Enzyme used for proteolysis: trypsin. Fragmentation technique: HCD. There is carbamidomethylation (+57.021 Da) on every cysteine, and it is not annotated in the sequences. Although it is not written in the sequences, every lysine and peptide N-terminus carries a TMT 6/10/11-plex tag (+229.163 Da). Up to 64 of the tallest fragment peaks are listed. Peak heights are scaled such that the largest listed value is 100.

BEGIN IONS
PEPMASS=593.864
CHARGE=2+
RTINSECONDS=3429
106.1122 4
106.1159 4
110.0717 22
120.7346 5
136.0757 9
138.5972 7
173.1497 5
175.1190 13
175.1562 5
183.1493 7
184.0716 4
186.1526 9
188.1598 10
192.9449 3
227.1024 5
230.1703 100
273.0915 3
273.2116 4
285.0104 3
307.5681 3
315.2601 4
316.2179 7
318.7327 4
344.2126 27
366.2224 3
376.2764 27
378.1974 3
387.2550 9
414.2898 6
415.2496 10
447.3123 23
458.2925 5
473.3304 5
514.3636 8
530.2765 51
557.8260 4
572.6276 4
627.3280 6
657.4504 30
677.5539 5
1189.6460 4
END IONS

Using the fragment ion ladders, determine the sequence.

Neutral precursor mass: 1185.713 Da, from m/z 593.864 at charge 2+.

y series from the C-terminal end, starting value H2O + H+ (19.018):
y1 376.2764: +357.2586 = K(+229.16)
y2 447.3123: +71.0359 = A
y4 657.4504: +210.1381 = tentatively L/I + P, order unknown
Gap between the last y ion and the whole peptide (MH+): 529.27 = tentatively H + Y, or N + W, after taking off the terminal +229.16, order unknown

With a proton (1.007) as the starting point, the b ladder from the N-terminus reads:
b1 344.2126: +343.2053 = N with the terminal +229.16
b2 415.2496: +71.0370 = A
b3 530.2765: +115.0269 = D
b4 627.3280: +97.0515 = P
(MH+ - H2O) less the final b ion: 541.38 = a gap that this step does not resolve

Between the cleavages of b 627.3280 and y 447.3123, by the precursor mass: 113.09 = L/I

Match = NADPIAK, mass (calc.) = 1185.712 Da. Caveat: nothing in these steps tells L from I.

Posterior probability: 0.99
Ion assignments:
- 230.1703: whole tag
- 316.2179: a1
- 344.2126: b1
- 376.2764: y1
- 387.2550: a2
- 415.2496: b2
- 447.3123: y2
- 530.2765: b3
- 627.3280: b4
- 657.4504: y4